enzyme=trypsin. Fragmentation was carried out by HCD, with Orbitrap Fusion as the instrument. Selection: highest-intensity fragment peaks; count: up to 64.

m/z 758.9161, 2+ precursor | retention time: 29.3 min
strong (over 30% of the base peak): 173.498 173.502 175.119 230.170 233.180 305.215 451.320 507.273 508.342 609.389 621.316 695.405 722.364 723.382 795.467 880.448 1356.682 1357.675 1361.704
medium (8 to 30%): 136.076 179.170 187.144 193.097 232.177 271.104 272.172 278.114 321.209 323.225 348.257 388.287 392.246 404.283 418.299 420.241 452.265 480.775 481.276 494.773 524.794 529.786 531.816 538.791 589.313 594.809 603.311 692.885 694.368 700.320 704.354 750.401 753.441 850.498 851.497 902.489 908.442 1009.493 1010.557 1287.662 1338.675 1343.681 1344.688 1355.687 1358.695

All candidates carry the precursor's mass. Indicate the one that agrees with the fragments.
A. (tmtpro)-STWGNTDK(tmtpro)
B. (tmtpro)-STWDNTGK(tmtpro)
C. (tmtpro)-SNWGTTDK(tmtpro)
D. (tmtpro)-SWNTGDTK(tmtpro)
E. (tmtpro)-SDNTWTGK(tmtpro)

It's E: (tmtpro)-SDNTWTGK(tmtpro).

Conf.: near certain
Fragment annotation: 305.22 is cleaved tag, 508.34 is y2, 451.32 is y1, 507.27 is b2, 609.39 is y3, 722.36 is b4, 621.32 is b3, 880.45 is a5, 795.47 is y4, 908.44 is b5, 392.25 is b1, 1009.49 is b6, 694.37 is a4, 750.40 is precursor-NH3²⁺, 1010.56 is y6, 603.31 is b3-H2O, 704.35 is b4-H2O